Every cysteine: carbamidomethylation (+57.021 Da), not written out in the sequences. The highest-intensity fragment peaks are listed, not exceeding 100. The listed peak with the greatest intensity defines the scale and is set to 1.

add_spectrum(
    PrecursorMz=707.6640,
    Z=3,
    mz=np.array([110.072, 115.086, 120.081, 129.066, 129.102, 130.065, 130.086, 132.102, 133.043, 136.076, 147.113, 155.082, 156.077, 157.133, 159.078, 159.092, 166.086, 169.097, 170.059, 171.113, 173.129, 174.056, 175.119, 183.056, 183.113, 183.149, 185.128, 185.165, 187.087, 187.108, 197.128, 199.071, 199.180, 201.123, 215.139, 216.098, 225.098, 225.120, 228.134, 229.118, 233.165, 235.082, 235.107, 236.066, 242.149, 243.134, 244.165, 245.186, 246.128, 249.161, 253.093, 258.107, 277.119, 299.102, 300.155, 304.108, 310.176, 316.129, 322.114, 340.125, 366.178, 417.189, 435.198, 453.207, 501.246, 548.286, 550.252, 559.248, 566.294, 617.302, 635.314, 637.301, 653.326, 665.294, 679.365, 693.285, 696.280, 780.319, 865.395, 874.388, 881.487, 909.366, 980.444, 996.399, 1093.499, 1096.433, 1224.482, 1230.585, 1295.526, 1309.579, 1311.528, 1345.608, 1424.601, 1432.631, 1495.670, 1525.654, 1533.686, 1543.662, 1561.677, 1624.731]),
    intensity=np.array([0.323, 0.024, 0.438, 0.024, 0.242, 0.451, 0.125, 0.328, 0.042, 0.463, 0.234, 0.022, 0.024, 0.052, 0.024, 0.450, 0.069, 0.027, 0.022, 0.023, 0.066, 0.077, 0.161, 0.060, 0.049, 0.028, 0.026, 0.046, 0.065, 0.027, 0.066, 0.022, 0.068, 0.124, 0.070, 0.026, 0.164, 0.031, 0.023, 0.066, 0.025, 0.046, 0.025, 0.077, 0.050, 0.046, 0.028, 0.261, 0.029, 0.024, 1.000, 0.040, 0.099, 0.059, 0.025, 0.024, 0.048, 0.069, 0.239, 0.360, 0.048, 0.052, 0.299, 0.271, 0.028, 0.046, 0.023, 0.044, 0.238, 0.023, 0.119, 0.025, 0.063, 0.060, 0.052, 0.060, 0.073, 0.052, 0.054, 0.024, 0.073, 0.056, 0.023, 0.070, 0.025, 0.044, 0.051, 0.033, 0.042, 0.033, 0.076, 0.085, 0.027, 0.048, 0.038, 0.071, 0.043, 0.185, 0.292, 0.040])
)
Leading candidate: DHSLLSPDDHLDSEWEII
Assignment confidence: 99%
Chemical formula: C93H137N23O34 | Intensity explained: 55% | Bond coverage: 13 of 17 | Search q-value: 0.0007 | Neutral mass: 2119.970 Da | Order not shown by the fragments: D1-H2, P7-H10
Fragment assignments: H immonium = 110.072, y1+ = 132.102, W immonium = 159.092, int SL-CO = 173.129, int SL-H2O = 183.113, int SL = 201.123, int EI-CO = 215.139, a2+ = 225.098, int EI-H2O = 225.120, int LD = 229.118, b2-H2O+ = 235.082, int EI = 243.134, y2+ = 245.186, b2+ = 253.093, int EW = 316.129, b3-H2O+ = 322.114, b3+ = 340.125, int DHL = 366.178, b4-H2O+ = 435.198, b4+ = 453.207, b5-H2O+ = 548.286, b10++ = 559.248, b5+ = 566.294, b6-H2O+ = 635.314, b6+ = 653.326, int PDDHLD = 693.285, b15++ = 874.388, b11+ = 1230.585, b12+ = 1345.608, b13+ = 1432.631, a14+ = 1533.686, b14-H2O+ = 1543.662, b14+ = 1561.677

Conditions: Species in the dataset: Spodoptera frugiperda and Trichoplusia ni. enzyme=trypsin. Fragments with a clear isotope pattern were recalculated as singly charged ions.